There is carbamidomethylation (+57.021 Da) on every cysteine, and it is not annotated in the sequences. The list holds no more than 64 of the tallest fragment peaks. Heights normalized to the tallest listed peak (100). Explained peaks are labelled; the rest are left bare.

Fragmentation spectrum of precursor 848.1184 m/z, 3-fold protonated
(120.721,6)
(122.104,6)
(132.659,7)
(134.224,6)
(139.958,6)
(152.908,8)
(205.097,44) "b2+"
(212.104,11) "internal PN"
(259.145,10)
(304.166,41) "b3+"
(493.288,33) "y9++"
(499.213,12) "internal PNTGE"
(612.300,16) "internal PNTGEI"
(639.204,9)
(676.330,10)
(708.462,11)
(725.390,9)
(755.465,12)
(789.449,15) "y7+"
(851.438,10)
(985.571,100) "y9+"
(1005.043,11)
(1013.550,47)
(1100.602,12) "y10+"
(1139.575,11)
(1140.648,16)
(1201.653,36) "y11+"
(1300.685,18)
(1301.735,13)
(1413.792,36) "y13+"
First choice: FGVVDPNTGEIIVTDPVTGKQEVK
Confidence in the match: high
Theoretical neutral mass: 2541.3326 Da; Precursor error: +0.3 ppm; Matched intensity: 61%; Cleavages seen: 7 of 23; Source protein: Protein 4.1 homolog isoform X1 (LOC113494423, A0A7E5VJS5); Observed mass: 2541.333 Da

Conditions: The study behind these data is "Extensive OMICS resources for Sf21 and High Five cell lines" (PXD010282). The study covers Spodoptera frugiperda and Trichoplusia ni. Peptides were produced with trypsin as the protease. Multiply charged fragments may be listed at their singly charged m/z, since the data were charge-deconvoluted.